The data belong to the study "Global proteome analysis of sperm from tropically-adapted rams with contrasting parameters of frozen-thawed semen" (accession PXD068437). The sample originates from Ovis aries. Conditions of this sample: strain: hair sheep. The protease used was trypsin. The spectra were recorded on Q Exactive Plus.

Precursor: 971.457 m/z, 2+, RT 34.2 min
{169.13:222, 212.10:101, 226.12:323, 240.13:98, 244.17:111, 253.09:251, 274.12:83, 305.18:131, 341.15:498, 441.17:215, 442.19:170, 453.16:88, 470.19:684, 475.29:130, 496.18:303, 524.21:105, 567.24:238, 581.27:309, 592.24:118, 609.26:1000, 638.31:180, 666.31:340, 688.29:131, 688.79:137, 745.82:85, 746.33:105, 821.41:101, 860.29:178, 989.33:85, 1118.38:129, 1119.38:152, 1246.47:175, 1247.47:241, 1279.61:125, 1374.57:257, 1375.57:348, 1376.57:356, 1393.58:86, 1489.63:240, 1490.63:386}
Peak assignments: 305.18 = y3 +SAK; 475.29 = y5 +GL; 821.41 = y8 +SC[Carbamidomethyl]V; 274.12 = b2 +LC[Carbamidomethyl]
Matches:
- LC[Carbamidomethyl]TC[Carbamidomethyl]KDETLSC[Carbamidomethyl]VGLSAK - highly likely, 90%